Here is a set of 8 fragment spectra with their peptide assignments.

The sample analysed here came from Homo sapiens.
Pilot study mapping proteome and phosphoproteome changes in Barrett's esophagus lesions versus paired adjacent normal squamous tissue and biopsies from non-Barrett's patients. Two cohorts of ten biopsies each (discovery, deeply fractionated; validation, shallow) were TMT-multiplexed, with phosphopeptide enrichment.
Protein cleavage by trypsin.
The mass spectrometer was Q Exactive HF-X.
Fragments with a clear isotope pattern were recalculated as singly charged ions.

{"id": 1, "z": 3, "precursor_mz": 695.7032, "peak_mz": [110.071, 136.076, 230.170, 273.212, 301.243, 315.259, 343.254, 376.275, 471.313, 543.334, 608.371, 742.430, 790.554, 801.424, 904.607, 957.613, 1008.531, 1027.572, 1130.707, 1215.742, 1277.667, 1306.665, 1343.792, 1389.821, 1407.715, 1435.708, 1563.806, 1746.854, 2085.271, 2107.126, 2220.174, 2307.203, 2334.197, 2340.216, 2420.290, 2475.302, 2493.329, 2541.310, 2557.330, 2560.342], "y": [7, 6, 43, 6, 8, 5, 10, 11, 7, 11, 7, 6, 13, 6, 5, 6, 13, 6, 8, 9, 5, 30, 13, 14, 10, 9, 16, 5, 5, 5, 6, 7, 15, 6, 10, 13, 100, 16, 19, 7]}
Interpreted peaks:
ion	m/z
immonium H	110.071
intact tag	230.170
a(1)	315.259
b(1)	343.254
b(2)	471.313
b(3)	608.371
y(8)-CH4SO	801.424
b(7)	1008.531
Plausible peptides:
#1 (+229.16)-LQHVEDGVLSM(+15.99)QVASAR: 90%
Error: -0.5 ppm

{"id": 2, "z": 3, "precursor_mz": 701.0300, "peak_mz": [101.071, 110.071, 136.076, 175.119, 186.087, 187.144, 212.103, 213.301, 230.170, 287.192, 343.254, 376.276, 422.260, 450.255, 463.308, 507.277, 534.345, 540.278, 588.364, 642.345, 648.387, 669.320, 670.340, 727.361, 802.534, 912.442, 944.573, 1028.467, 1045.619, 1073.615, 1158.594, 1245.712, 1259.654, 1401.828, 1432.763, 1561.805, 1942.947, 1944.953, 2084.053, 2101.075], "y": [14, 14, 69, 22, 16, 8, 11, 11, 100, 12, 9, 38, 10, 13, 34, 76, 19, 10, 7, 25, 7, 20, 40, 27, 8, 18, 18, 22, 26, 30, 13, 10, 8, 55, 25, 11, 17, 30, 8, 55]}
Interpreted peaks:
ion	m/z
immonium Y	136.076
y(1)	175.119
intact tag	230.170
b(1)	287.192
y(4)	540.278
y(5)	669.320
a(3)	802.534
b(4)	944.573
y(8)	1028.467
a(5)	1045.619
b(5)	1073.615
b(8)	1432.763
b(9)	1561.805
prec	2101.075
Plausible peptides:
#1 (+229.16)-GK(+229.16)WNEPFDETYTR: 99%
Error: -0.0 ppm

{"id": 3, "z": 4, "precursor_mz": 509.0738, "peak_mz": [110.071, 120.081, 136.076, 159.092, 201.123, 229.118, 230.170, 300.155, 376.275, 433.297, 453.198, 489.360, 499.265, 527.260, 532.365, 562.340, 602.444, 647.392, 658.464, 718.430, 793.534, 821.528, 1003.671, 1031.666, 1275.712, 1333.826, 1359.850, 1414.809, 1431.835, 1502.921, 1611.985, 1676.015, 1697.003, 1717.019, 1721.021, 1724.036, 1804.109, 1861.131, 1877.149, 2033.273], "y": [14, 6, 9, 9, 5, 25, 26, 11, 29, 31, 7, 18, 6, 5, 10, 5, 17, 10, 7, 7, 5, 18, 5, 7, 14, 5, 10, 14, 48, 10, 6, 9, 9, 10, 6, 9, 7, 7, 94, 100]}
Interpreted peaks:
ion	m/z
immonium Y	136.076
intact tag	230.170
y(1)	376.275
y(2)	489.360
y(3)	602.444
b(2)	658.464
a(3)	793.534
b(3)	821.528
a(5)	1003.671
b(5)	1031.666
b(8)-NH3	1414.809
b(8)	1431.835
prec	2033.273
Plausible peptides:
#1 (+229.16)-AK(+229.16)YPIREDLLK(+229.16): 99%
Error: +0.4 ppm

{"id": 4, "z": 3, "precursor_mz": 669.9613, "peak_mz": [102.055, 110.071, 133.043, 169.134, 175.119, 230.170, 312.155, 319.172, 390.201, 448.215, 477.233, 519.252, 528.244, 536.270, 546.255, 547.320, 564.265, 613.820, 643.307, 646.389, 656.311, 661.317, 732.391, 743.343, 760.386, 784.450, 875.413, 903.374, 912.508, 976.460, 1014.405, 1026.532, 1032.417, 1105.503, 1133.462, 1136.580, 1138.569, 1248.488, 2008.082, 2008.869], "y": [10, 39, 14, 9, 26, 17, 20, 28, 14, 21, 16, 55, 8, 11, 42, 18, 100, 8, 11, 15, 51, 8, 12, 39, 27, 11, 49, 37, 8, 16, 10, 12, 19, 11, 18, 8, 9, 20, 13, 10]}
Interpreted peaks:
ion	m/z
immonium E	102.055
immonium H	110.071
immonium C(cam)	133.043
y(1)	175.119
intact tag	230.170
internal PVD	312.155
y(3)	319.172
b(1)	390.201
y(4)	448.215
b(2)	477.233
y(5)	519.252
a(3)	536.270
b(3)-H2O	546.255
b(3)	564.265
b(4)-H2O	643.307
y(6)	656.311
b(4)	661.317
a(5)	732.391
y(7)	743.343
b(5)	760.386
b(6)	875.413
y(8)	903.374
b(7)	976.460
y(9)-H2O	1014.405
y(9)	1032.417
b(8)	1105.503
y(10)	1133.462
y(11)	1248.488
Plausible peptides:
#1 (+229.16)-C(+57.02)SSPVDTEC(+57.02)SHAEGSR: 99%
Error: -0.2 ppm

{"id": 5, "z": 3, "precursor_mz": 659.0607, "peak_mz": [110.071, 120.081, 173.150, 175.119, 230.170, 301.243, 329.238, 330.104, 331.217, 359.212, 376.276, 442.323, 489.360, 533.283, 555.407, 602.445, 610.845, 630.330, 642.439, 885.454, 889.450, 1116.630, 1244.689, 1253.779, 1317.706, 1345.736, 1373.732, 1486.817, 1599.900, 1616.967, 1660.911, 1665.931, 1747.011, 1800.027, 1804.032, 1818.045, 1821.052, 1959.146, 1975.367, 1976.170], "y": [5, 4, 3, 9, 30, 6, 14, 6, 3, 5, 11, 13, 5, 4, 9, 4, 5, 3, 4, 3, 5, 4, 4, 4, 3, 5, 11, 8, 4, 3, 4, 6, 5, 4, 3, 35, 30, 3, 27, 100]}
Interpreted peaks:
ion	m/z
intact tag	230.170
a(1)	331.217
b(1)	359.212
y(1)	376.276
y(2)	489.360
y(3)	602.445
b(4)	630.330
b(6)	1116.630
b(7)	1244.689
a(8)	1345.736
b(8)	1373.732
b(9)	1486.817
b(10)	1599.900
y(10)	1616.967
Plausible peptides:
#1 (+229.16)-EAAEK(+229.16)EQELLK(+229.16): 99%
Error: -0.2 ppm

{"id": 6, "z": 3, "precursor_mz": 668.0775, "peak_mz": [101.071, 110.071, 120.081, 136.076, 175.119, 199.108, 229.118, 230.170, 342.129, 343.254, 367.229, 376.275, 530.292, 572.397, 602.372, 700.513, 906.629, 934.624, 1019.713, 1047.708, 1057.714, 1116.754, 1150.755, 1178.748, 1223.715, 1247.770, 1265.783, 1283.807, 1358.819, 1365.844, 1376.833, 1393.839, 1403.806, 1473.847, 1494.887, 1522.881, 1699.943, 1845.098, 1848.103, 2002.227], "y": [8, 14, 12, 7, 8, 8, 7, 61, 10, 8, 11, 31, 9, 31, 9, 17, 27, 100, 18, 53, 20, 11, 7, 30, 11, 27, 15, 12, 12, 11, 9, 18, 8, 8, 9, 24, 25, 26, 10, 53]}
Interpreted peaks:
ion	m/z
immonium Q	101.071
intact tag	230.170
b(1)	343.254
y(1)	376.275
y(6)	1116.754
prec	2002.227
Plausible peptides:
#1 (+229.16)-LEGLEDALQK(+229.16)AK(+229.16): 90%
Error: +1.4 ppm

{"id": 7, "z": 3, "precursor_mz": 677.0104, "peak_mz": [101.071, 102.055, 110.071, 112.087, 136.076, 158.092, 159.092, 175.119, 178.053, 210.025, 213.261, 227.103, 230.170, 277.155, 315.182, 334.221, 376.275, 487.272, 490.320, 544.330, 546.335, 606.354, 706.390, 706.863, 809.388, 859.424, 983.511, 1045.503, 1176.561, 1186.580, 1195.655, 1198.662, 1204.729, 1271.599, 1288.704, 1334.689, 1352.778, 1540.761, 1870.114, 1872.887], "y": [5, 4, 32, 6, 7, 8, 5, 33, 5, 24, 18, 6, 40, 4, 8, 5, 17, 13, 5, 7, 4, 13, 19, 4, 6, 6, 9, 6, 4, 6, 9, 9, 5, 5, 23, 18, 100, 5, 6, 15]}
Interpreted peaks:
ion	m/z
immonium Q	101.071
immonium E	102.055
immonium H	110.071
immonium R-NH3	112.087
immonium Y	136.076
y(1)-NH3	158.092
y(1)	175.119
intact tag	230.170
b(2)	487.272
y(6)	706.390
y(9)	1045.503
b(9)	1186.580
Plausible peptides:
#1 (+229.16)-EQPLESASDHPIASYR: 90%
Error: -1.1 ppm

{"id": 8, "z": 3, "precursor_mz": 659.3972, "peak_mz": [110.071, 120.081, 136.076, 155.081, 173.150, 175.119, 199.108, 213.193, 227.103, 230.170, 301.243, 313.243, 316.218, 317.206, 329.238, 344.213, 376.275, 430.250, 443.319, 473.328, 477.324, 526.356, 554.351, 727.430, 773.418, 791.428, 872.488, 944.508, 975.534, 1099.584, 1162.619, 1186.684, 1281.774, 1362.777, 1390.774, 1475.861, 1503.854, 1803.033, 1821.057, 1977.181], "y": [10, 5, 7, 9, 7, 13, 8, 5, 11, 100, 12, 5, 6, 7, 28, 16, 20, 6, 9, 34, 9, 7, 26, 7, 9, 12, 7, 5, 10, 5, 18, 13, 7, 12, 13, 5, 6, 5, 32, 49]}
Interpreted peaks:
ion	m/z
immonium F	120.081
intact tag	230.170
y(1)	376.275
b(2)	430.250
y(2)	473.328
b(7)	1186.684
a(9)	1362.777
b(9)	1390.774
a(10)	1475.861
b(10)	1503.854
Plausible peptides:
#1 (+229.16)-AELNGK(+229.16)DGFIPK(+229.16): 90%
Error: -0.7 ppm